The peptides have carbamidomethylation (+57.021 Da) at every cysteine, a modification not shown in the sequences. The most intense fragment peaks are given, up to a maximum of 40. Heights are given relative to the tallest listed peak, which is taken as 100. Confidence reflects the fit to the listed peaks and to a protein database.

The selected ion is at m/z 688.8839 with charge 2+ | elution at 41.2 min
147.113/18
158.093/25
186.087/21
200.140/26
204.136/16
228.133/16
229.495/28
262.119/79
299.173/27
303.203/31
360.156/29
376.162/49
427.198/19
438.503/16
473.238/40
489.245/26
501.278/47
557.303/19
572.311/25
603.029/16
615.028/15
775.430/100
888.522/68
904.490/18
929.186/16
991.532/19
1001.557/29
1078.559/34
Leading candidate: FNNIIPDFLVGK
Confidence: 99%
PTMs: none; Monoisotopic mass: 1375.7500 Da; Precursor mass error: +2.4 ppm; Backbone bonds with an ion: 7 of 11; Stretches of unproven order: F1-N2, P6-L9
Ions assigned:
  147.113 y1
  200.140 int. NI-CO
  204.136 y2
  228.133 int. NI
  262.119 b2
  303.203 y3
  360.156 int. PDF
  376.162 b3
  473.238 int. IPDF
  489.245 b4
  572.311 int. PDFLV
  775.430 y7
  888.522 y8

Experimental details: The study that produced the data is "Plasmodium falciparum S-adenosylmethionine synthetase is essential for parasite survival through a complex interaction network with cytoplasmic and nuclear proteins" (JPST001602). Experimental condition: organism: Plasmodium falciparum; strain: NF54; extract: streptavidin pull-down of biotinylated proteins; method: nanoLC-MS/MS Orbitrap Exploris 480 DDA positive mode. Digestion was done with trypsin. How were the ions fragmented? By HCD.